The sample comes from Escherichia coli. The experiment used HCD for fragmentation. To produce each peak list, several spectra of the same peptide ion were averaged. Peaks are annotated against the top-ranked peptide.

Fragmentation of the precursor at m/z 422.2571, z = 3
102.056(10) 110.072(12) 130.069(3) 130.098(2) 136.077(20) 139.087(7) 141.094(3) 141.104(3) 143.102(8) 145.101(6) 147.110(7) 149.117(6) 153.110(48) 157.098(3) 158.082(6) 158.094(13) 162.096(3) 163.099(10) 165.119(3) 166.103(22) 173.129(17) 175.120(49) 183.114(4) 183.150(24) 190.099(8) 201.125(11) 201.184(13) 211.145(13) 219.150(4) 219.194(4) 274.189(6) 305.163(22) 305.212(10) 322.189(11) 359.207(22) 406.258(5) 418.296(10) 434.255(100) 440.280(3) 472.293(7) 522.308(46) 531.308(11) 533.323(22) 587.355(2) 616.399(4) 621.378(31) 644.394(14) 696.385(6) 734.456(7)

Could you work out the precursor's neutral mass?
A neutral mass of 1263.749 Da follows from (m/z − 1.00728) × 3.

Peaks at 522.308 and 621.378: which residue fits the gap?
Peak-to-peak difference 99.070; matches valine (V), residue mass 99.068.

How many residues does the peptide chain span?
8 residues long.

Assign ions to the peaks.
| m/z | ion |
|---|---|
| 434.255 | b1+ |
| 175.120 | y1+ |
| 522.308 | y4+ |
| 621.378 | y5+ |
| 183.150 | int(PL-CO) |
| 305.163 | y2-NH3+ |
| 173.129 | int(VT-CO) |
| 644.394 | b3+ |
| 158.094 | y1-NH3+ |
| 211.145 | int(PL) |
| 322.189 | y2+ |
| 531.308 | b2+ |
| 201.125 | int(VT) |
| 305.212 | cleaved tag |
| 102.056 | immonium E |
| 734.456 | y6+ |
| 406.258 | a1+ |
| 183.114 | int(VT-H2O) |
| 616.399 | a3+ |

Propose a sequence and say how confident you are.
{"[+304.2054]-EPLVTVFR": "99%"}

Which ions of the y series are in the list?
y1, y2, y4, y5 and y6.

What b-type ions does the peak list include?
b1, b2 and b3.

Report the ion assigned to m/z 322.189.
Peak at m/z 322.189, assigned y2+: the last 2 residues (FR), charge 1+.

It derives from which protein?
Proton/glutamate-aspartate symporter (gltP, P21345), residues 183 to 190.